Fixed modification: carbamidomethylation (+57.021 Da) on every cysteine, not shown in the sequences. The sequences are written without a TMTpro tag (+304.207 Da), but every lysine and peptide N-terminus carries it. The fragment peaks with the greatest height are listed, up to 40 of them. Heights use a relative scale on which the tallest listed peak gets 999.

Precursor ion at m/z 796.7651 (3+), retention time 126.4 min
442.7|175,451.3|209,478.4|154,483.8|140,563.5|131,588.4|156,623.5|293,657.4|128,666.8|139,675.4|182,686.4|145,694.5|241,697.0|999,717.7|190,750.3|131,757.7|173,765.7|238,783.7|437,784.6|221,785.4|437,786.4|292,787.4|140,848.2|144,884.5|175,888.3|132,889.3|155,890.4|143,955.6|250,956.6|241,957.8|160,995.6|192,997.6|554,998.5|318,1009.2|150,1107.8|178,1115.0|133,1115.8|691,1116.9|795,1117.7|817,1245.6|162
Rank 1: FYAVVATSPASWESHK
Posterior probability: 0.99
PTMs: only the fixed ones
Molecular formula: C99[13C]14H168N22[15N]4O30
Calculated monoisotopic mass: 2387.2771 Da
Precursor error: -1.5 ppm
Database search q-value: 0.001
From protein: Unconventional myosin-XIX (MYO19, Q96H55)
Measured neutral mass: 2387.273 Da
Marked peaks: 785.4 b4; 623.5 y8++; 955.6 b6; 451.3 y1; 717.7 y10++; 675.4 y3; 884.5 b5; 1245.6 y8; 588.4 y2; 686.4 b3; 666.8 y9++; 563.5 b8-H2O++; 657.4 y3-H2O

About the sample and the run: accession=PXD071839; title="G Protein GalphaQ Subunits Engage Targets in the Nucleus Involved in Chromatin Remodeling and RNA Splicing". Sample from Homo sapiens. The sample: strain: HEK293A; material: cells; extract: streptavidin pulldown of biotinylated proteins; multiplexed conditions: Galphaq(Q209L)-TurboID, Galphaq(wild type)-TurboID, TurboID-CaaX control. enzyme=trypsin. Setup: Orbitrap Fusion, CID. Fragment masses are of low resolution, good to about 0.5 m/z.